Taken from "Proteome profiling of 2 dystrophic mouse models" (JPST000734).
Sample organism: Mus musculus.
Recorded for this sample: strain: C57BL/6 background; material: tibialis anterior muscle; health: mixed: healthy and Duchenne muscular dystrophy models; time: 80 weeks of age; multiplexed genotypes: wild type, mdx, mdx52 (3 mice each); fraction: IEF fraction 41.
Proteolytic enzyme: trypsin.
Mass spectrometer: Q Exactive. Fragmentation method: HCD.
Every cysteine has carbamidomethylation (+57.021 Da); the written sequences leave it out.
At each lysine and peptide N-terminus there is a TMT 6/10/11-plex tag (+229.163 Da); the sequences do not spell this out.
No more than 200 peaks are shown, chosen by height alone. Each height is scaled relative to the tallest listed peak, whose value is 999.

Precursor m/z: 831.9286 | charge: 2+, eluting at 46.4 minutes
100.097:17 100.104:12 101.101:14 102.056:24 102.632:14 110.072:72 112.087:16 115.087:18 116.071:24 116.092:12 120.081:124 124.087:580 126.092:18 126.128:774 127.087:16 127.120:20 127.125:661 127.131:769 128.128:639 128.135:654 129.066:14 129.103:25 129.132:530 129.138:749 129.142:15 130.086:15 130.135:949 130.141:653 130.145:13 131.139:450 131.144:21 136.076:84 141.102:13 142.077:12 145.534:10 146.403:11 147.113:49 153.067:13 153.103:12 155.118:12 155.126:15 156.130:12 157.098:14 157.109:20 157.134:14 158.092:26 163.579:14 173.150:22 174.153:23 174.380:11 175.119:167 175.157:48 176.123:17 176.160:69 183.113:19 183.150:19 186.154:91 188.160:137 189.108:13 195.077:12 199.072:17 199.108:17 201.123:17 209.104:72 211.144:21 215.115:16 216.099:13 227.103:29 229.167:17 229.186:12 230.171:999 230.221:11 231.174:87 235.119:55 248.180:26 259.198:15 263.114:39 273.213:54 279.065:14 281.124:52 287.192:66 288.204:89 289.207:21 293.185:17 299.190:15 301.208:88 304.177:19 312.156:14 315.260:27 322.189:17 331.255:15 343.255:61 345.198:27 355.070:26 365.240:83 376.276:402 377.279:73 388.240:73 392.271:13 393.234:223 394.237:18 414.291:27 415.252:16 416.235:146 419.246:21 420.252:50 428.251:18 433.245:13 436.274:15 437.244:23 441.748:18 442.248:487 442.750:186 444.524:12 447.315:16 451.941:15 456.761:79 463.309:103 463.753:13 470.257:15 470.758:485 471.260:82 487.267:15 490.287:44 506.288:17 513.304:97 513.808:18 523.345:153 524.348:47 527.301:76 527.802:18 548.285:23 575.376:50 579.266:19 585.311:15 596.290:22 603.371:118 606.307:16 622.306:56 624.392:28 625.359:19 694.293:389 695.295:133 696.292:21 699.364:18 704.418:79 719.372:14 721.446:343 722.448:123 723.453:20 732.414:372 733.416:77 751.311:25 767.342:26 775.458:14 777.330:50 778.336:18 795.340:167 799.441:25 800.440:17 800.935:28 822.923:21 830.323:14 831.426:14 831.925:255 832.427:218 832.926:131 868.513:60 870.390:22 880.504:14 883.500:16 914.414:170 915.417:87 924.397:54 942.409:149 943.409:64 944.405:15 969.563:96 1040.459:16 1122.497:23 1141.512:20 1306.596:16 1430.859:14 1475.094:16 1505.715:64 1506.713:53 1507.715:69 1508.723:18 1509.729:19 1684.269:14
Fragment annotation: 376.276 -> y1 | 523.345 -> y2 | 624.392 -> y3 | 721.446 -> y4 | 868.513 -> y5 | 969.563 -> y6 | 287.192 -> b1 | 416.235 -> b2 | 579.266 -> b3 | 694.293 -> b4 | 795.340 -> b5 | 942.409 -> b6 | 704.418 -> y4-NH3 | 777.330 -> b5-H2O | 924.397 -> b6-H2O | 1122.497 -> b8-H2O | 259.198 -> a1 | 388.240 -> a2 | 767.342 -> a5 | 914.414 -> a6 | 822.923 -> precursor-H2O^2 | 831.925 -> precursor^2 | 102.056 -> E immonium | 120.081 -> F immonium | 230.171 -> cleaved tag | 126.128 -> reporter | 127.120 -> reporter | 127.125 -> reporter | 127.131 -> reporter | 128.128 -> reporter | 128.135 -> reporter | 129.132 -> reporter | 129.138 -> reporter | 129.142 -> reporter | 130.135 -> reporter | 130.141 -> reporter | 130.145 -> reporter | 131.139 -> reporter | 131.144 -> reporter | 231.174 -> cleaved tag+i | 377.279 -> y1+i | 524.348 -> y2+i | 695.295 -> b4+i | 696.292 -> b4+2i | 722.448 -> y4+i | 723.453 -> y4+2i | 778.336 -> b5-H2O+i | 832.427 -> precursor^2+i | 832.926 -> precursor^2+2i | 915.417 -> a6+i | 943.409 -> b6+i | 944.405 -> b6+2i
Rank 1: GEM[Dioxidation]DTFPTFK (90%)
PTMs: dioxidation on M3
Mass error: +3.0 ppm
Share of listed intensity explained: 65%
Cleavages seen: 9 of 9
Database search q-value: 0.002
Species: Mus musculus